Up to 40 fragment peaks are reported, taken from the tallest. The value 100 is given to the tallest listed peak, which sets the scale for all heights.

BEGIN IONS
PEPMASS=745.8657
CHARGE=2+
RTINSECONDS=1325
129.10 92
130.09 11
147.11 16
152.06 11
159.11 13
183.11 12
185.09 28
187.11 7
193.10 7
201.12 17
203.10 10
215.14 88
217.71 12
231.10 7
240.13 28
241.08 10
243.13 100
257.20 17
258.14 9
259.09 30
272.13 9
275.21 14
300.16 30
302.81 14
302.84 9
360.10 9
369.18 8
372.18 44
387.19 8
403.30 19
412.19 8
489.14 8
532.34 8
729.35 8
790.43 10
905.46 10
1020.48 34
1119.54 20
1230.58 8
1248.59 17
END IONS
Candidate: IEEVDDEEEKKK
Conf.: very high, 99%
PTMs: none; Backbone bonds with an ion: 9 of 11; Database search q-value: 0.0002; Protein match: Heat shock protein 90 (ALT_6324, A0AAN4PLP3); Protein positions: 237-248; Precursor neutral mass: 1489.717 Da; Order not shown by the fragments: I1-E2
Fragment annotation: 243.13 = b2, 129.10 = y1-H2O, 215.14 = a2, 372.18 = b3, 1020.48 = y8, 259.09 = int. EE, 240.13 = int. EK-H2O, 1119.54 = y9, 403.30 = y3, 257.20 = y2-H2O, 1248.59 = y10, 147.11 = y1, 275.21 = y2, 130.09 = y1-NH3, 241.08 = int. EE-H2O, 905.46 = y7, 790.43 = y6, 258.14 = int. EK, 360.10 = int. DDE, 387.19 = int. EEK, 1230.58 = y10-H2O, 532.34 = y4, 489.14 = int. DDEE, 369.18 = int. EEK-H2O, 231.10 = int. EE-CO

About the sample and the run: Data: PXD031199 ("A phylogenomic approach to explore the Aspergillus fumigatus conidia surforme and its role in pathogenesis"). The sample: material: conidial surface peptides (trypsin shaving); medium: potato dextrose agar. Digestion was done with trypsin. Acquisition was done on Q Exactive HF.